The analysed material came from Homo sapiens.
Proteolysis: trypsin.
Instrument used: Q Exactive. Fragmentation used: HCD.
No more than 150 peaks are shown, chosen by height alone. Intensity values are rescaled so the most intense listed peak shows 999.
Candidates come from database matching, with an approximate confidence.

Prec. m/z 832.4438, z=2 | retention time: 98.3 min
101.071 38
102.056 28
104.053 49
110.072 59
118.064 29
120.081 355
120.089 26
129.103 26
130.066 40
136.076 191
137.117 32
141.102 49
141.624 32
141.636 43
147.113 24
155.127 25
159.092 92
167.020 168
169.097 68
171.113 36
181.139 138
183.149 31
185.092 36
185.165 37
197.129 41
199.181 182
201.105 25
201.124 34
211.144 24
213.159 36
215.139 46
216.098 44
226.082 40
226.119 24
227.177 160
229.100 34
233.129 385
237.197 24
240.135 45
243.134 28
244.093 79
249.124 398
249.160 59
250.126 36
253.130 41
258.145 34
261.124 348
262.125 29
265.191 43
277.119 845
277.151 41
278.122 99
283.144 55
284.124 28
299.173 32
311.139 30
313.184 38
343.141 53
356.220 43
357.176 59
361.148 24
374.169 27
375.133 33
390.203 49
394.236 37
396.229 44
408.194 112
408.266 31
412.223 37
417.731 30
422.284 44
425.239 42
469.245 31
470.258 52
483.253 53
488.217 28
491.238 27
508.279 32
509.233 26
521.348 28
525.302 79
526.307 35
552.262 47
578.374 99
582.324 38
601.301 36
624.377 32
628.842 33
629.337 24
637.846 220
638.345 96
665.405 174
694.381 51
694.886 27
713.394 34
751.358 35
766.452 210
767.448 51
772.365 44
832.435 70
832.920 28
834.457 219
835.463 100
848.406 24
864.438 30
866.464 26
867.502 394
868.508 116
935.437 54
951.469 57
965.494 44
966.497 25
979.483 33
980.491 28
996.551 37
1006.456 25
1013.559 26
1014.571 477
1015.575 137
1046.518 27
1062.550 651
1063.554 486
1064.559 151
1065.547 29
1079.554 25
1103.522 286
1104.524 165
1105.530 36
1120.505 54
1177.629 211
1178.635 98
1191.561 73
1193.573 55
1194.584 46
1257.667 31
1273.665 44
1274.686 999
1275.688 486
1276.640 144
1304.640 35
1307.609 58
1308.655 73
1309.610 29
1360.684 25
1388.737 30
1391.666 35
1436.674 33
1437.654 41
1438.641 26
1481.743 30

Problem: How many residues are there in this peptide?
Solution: 14 residues.

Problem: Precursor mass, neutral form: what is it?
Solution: The calculation (m/z − 1.00728) × 2 returns 1662.873 Da.

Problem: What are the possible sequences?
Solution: FEIPYFTTSGIQVR[+6.0201] (prob. 0.99)

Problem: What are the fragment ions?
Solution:
m/z 101.07: Q immonium
m/z 102.06: E immonium
m/z 120.08: F immonium
m/z 136.08: Y immonium
m/z 171.11: internal-GI
m/z 181.14: y1
m/z 183.15: internal-IP-28
m/z 211.14: internal-IP
m/z 215.14: internal-EI-28
m/z 233.13: internal-PY-28
m/z 240.14: internal-SGI-18
m/z 243.13: internal-EI
m/z 249.12: a2
m/z 250.13: a2+i
m/z 258.15: internal-SGI
m/z 261.12: internal-PY
m/z 262.13: internal-PY+i
m/z 277.12: b2
m/z 278.12: b2+i
m/z 283.14: internal-YF-28
m/z 299.17: internal-GIQ
m/z 311.14: internal-YF
m/z 390.20: b3
m/z 408.19: internal-PYF
m/z 408.27: y3
m/z 469.25: b4-18
m/z 521.35: y4
m/z 578.37: y5
m/z 628.84: y11-18^2
m/z 637.85: y11^2
m/z 638.35: y11^2+i
m/z 665.41: y6
m/z 766.45: y7
m/z 767.45: y7+i
m/z 867.50: y8
m/z 868.51: y8+i
m/z 996.55: y9-18
m/z 1014.57: y9
m/z 1015.58: y9+i
m/z 1177.63: y10
m/z 1178.64: y10+i
m/z 1257.67: y11-17
m/z 1274.69: y11
m/z 1275.69: y11+i

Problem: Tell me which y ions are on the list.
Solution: y1, y3, y4, y5, y6, y7, y8, y9, y10 and y11.